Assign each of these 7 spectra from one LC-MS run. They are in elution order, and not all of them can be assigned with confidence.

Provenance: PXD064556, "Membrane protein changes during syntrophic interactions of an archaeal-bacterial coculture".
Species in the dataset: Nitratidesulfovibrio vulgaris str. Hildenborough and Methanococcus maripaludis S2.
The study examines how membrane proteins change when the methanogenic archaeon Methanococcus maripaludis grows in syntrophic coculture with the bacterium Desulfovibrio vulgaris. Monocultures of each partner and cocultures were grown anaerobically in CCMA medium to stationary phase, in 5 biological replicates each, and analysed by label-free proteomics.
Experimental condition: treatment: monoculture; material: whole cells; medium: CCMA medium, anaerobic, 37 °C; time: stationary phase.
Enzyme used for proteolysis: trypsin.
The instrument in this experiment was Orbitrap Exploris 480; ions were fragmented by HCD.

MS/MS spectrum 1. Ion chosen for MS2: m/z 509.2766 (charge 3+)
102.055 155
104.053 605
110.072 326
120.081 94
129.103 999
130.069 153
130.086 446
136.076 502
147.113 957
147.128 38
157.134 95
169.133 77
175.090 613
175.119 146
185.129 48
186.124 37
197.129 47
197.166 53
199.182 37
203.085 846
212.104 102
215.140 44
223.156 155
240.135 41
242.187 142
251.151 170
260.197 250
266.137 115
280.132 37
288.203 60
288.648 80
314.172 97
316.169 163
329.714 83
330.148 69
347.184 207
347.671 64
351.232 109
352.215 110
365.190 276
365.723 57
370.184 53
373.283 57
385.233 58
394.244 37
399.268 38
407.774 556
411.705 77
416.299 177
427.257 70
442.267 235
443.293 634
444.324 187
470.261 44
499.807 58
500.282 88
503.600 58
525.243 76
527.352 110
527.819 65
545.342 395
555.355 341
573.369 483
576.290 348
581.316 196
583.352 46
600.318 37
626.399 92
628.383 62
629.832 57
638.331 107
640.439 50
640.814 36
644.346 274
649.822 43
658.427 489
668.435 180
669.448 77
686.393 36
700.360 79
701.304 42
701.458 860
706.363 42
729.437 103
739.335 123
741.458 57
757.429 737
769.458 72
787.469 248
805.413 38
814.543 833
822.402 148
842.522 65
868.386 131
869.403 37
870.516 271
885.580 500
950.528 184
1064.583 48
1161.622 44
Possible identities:
* HLNPNYELEKLR	high
Chemical formula: C68H108N20O20
Error: +2.0 ppm
Matched intensity: 25%
Bonds covered: 10 of 11
Peak assignments:
102.055 Imm-E
110.072 Imm-H
136.076 Imm-Y
175.119 y(1)
223.156 a(2)
251.151 b(2)
280.132 b(5)-NH3 2+
288.203 y(2)
288.648 b(5) 2+
329.714 y(5) 2+
347.184 b(3)-H2O
365.190 b(3)
370.184 b(6) 2+
385.233 y(6)-H2O 2+
394.244 y(6) 2+
399.268 y(3)-NH3
416.299 y(3)
503.600 precursor-NH3 3+
545.342 y(4)
576.290 b(5)
581.316 y(9) 2+
629.832 y(10)-NH3 2+
638.331 y(10) 2+
658.427 y(5)
769.458 y(6)-H2O
787.469 y(6)
868.386 b(7)
950.528 y(7)
1064.583 y(8)
1161.622 y(9)

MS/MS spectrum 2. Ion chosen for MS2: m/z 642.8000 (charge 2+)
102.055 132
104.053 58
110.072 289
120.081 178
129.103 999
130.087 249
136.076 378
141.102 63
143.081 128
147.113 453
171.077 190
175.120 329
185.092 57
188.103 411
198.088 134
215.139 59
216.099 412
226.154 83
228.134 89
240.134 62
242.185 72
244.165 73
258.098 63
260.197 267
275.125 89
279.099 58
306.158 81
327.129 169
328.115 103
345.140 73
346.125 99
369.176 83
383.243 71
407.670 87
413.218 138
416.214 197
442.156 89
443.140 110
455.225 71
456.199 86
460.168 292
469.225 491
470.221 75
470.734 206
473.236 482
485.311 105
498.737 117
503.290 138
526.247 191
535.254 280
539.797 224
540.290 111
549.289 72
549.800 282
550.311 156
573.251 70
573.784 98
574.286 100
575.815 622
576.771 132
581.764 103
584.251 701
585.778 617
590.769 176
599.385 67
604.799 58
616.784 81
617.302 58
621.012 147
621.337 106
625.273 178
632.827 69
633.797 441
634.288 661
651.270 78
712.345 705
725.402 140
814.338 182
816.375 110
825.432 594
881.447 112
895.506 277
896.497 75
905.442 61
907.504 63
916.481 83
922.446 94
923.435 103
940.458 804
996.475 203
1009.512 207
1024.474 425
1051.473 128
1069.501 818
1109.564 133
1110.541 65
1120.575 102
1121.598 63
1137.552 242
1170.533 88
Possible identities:
* NTEDLKDYMR	high
Chemical formula: C53H85N15O20S
Error: +3.0 ppm
Matched intensity: 50%
Bonds covered: 9 of 9
Peak assignments:
102.055 Imm-E
104.053 Imm-M
136.076 Imm-Y
175.120 y(1)
188.103 a(2)
198.088 b(2)-H2O
216.099 b(2)
242.185 LK internal
279.099 DY internal
306.158 y(2)
327.129 b(3)-H2O
328.115 b(3)-NH3
345.140 b(3)
346.125 TED internal
413.218 y(6) 2+
442.156 b(4)-H2O
443.140 b(4)-NH3
460.168 b(4)
469.225 y(3)
470.734 y(7) 2+
526.247 y(8)-H2O 2+
535.254 y(8) 2+
573.251 b(5)
576.771 y(9)-H2O 2+
584.251 y(4)
585.778 y(9) 2+
633.797 precursor-H2O 2+
634.288 precursor-NH3 2+
712.345 y(5)
816.375 b(7)
825.432 y(6)
922.446 y(7)-H2O
923.435 y(7)-NH3
940.458 y(7)
1069.501 y(8)

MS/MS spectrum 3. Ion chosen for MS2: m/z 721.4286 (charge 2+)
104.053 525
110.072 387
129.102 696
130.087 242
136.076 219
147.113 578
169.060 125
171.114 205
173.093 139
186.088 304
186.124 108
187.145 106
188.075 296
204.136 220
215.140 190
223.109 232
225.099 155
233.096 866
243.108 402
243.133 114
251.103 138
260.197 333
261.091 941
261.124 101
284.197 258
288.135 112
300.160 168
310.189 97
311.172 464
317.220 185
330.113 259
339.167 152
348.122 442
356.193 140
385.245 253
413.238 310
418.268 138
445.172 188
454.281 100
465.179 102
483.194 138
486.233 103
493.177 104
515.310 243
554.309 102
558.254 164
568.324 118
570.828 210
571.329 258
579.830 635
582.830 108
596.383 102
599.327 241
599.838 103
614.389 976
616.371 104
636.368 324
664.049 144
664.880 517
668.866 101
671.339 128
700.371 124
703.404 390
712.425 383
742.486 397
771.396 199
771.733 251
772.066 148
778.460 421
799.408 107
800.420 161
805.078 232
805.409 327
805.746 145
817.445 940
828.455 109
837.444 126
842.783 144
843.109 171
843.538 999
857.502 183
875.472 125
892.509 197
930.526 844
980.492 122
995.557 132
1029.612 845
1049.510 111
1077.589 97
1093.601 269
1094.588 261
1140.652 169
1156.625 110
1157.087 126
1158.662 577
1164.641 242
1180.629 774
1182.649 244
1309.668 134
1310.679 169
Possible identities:
* LGIEWTKPVGTIK	high
Chemical formula: C68H112N16O18
Error: +6.0 ppm
Matched intensity: 39%
Bonds covered: 10 of 12
Peak assignments:
129.102 y(1)-H2O
130.087 y(1)-NH3
147.113 y(1)
171.114 b(2)
260.197 y(2)
284.197 b(3)
385.245 a(4)
413.238 b(4)
418.268 y(4)
486.233 GIEW internal
515.310 y(9) 2+
570.828 y(10)-H2O 2+
571.329 a(5)
579.830 y(10) 2+
582.830 b(11)-H2O 2+
596.383 y(6)-H2O
599.327 b(5)
614.389 y(6)
636.368 y(11) 2+
664.880 y(12) 2+
700.371 b(6)
712.425 precursor-H2O 2+
742.486 y(7)
828.455 b(7)
843.538 y(8)
1029.612 y(9)
1140.652 y(10)-H2O
1158.662 y(10)
1164.641 b(11)-H2O
1182.649 b(11)

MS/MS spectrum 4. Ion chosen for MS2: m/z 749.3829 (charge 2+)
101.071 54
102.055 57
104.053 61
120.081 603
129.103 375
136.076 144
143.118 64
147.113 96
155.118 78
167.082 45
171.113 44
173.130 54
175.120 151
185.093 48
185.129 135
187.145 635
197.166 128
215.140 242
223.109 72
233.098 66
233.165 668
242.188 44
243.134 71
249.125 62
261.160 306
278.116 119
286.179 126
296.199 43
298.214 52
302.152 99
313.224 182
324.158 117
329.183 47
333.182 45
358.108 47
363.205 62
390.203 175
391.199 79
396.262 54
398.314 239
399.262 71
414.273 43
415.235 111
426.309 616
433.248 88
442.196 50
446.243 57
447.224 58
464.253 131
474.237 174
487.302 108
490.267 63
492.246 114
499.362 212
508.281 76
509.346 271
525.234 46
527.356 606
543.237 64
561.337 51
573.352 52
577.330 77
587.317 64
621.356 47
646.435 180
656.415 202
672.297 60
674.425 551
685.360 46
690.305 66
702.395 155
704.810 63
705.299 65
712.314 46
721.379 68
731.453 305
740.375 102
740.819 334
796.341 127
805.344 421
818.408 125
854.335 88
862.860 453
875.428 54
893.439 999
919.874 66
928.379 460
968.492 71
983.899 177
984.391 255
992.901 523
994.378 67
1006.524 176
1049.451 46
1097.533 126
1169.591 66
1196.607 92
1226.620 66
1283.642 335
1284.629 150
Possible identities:
* TLGGYIPTNETFKG	medium
Peak assignments:
102.055 Imm-E
120.081 Imm-F
136.076 Imm-Y
187.145 a(2)
215.140 b(2)
278.116 GGY internal
329.183 b(4)
391.199 LGGY internal
442.196 PTNE internal
447.224 y(8) 2+
464.253 a(5)
474.237 b(5)-H2O
492.246 b(5)
587.317 b(6)-H2O
702.395 b(7)
740.375 precursor-H2O 2+
875.428 y(8)-H2O
893.439 y(8)
1006.524 y(9)
1169.591 y(10)
1226.620 y(11)
1283.642 y(12)

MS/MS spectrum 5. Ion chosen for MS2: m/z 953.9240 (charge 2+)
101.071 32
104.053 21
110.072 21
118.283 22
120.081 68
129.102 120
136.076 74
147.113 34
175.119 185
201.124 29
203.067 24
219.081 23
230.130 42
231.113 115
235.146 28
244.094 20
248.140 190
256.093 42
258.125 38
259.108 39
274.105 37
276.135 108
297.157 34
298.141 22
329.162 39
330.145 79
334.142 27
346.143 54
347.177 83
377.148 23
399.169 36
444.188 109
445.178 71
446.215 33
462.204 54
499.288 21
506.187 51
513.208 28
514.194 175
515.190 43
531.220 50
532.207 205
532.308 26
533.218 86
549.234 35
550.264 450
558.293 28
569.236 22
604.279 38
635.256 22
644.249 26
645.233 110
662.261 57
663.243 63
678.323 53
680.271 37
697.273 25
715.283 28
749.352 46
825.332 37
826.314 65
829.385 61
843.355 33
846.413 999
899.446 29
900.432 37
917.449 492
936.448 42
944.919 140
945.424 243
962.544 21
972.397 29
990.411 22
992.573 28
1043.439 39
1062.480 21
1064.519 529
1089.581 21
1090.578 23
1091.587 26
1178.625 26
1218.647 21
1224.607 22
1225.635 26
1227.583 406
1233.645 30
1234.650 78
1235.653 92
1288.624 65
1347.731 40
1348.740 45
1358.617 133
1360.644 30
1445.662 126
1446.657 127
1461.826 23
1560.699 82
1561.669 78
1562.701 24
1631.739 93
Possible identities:
* QFADSMYFAPAQPYDR	high
Chemical formula: C87H119N21O26S
Error: -1.1 ppm
Matched intensity: 74%
Bonds covered: 12 of 15
Peak assignments:
101.071 a(1)
104.053 Imm-M
120.081 Imm-F
136.076 Imm-Y
175.119 y(1)
203.067 DS internal
219.081 SM internal
248.140 a(2)
256.093 ADS-H2O internal
258.125 b(2)-H2O
259.108 b(2)-NH3
274.105 ADS internal
276.135 b(2)
297.157 PAQ internal
329.162 b(3)-H2O
330.145 b(3)-NH3
334.142 FAD internal
347.177 b(3)
444.188 b(4)-H2O
445.178 b(4)-NH3
462.204 b(4)
531.220 b(5)-H2O
532.207 b(5)-NH3
549.234 b(5)
550.264 y(4)
662.261 b(6)-H2O
663.243 b(6)-NH3
678.323 y(5)
680.271 b(6)
749.352 y(6)
825.332 b(7)-H2O
826.314 b(7)-NH3
829.385 y(7)-NH3
846.413 y(7)
899.446 y(8)-H2O
900.432 y(8)-NH3
917.449 y(8)
944.919 precursor-H2O 2+
945.424 precursor-NH3 2+
972.397 b(8)-H2O
990.411 b(8)
1043.439 b(9)-H2O
1064.519 y(9)
1227.583 y(10)
1358.617 y(11)
1445.662 y(12)
1446.657 y(12) M+1
1560.699 y(13)
1631.739 y(14)

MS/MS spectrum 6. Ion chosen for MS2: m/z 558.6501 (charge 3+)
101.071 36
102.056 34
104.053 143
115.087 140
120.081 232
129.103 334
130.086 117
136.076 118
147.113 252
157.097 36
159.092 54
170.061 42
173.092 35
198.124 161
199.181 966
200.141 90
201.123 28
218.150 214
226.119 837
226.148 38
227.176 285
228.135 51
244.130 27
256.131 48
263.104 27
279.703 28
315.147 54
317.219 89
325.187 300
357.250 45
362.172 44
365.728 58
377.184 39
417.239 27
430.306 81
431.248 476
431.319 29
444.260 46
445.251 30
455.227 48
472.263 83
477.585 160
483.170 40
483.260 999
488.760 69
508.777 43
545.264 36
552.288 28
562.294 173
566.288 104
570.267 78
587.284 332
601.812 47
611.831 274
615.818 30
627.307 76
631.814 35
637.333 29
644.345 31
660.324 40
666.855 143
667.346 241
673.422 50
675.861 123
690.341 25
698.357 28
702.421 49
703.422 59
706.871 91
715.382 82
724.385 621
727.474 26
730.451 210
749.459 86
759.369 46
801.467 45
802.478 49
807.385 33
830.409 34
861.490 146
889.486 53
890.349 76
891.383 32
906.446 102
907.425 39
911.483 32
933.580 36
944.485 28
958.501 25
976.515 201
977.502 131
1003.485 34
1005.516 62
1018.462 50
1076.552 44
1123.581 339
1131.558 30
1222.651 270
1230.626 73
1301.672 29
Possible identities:
* LLPQVFDMGDKLVAK	high
Chemical formula: C77H128N18O21S
Error: +3.7 ppm
Matched intensity: 75%
Bonds covered: 13 of 14
Peak assignments:
101.071 Imm-Q
104.053 Imm-M
120.081 Imm-F
129.103 y(1)-H2O
130.086 y(1)-NH3
147.113 y(1)
198.124 PQ-CO internal
199.181 a(2)
200.141 y(2)-H2O
201.123 y(2)-NH3
218.150 y(2)
226.119 PQ internal
227.176 b(2)
228.135 QV internal
244.130 DK internal
263.104 FD internal
279.703 y(5) 2+
317.219 y(3)
325.187 PQV internal
362.172 VFD internal
365.728 y(7) 2+
430.306 y(4)
431.248 y(8) 2+
483.260 y(13) 3+
488.760 y(9) 2+
562.294 y(10) 2+
587.284 PQVFD internal
611.831 y(11) 2+
666.855 y(12)-H2O 2+
667.346 y(12)-NH3 2+
673.422 y(6)
675.861 y(12) 2+
715.382 y(13)-H2O 2+
724.385 y(13) 2+
730.451 y(7)
861.490 y(8)
944.485 b(8)
958.501 y(9)-H2O
976.515 y(9)
1123.581 y(10)
1222.651 y(11)

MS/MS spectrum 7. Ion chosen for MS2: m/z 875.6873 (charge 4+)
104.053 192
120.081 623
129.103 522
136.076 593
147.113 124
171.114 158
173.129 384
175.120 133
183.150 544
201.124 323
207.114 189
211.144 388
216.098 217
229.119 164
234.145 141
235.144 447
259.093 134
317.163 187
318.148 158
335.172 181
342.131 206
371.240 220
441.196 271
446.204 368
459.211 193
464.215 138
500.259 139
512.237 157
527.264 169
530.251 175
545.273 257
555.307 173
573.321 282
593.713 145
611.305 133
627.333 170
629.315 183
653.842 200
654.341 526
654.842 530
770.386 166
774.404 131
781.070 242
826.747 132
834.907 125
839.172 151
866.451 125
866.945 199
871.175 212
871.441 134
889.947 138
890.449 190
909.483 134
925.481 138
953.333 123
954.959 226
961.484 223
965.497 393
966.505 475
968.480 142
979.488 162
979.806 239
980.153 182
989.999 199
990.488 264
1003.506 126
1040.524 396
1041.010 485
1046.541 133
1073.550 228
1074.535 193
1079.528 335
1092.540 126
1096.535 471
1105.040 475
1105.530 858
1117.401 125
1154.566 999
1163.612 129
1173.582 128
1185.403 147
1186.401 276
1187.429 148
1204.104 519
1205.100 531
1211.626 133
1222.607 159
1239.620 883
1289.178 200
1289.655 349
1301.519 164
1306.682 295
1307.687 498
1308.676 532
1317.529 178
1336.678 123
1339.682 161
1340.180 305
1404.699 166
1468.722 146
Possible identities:
* AGSFTVEETVAVVETAEGEKEIMMMQKW(+15.99)PVR as its M+1 isotope	low
* AGSFTVEETVAVVETAEGEKEIMMM(+15.99)QKWPVR as its M+1 isotope	very low
* AGSFTVEETVAVVETAEGEKEIMM(+15.99)MQKWPVR as its M+1 isotope	very low
* AGSFTVEETVAVVETAEGEKEIM(+15.99)MMQKWPVR as its M+1 isotope	very low
Peak assignments (first sequence):
104.053 Imm-M
120.081 Imm-F
175.120 y(1)
216.098 b(3)
371.240 y(3)
446.204 b(5)-H2O
459.211 TVEE internal
464.215 b(5)
545.273 b(6)-H2O
555.307 y(4)-H2O
573.321 y(4)
826.747 y(21) 3+
871.175 precursor-NH3 4+
889.947 y(14) 2+
890.449 y(14) 2+ M+1
979.488 y(25) 3+
989.999 y(16) 2+
1040.524 y(17) 2+
1074.535 y(8)-NH3
1092.540 b(11)
1096.535 y(18)-NH3 2+
1105.040 y(18) 2+
1154.566 y(19) 2+
1173.582 b(12)-H2O
1204.104 y(20) 2+
1222.607 y(9)
1239.620 y(21) 2+
1289.178 y(22) 2+
1339.682 y(23) 2+
1340.180 y(23) 2+ M+1
1468.722 y(25) 2+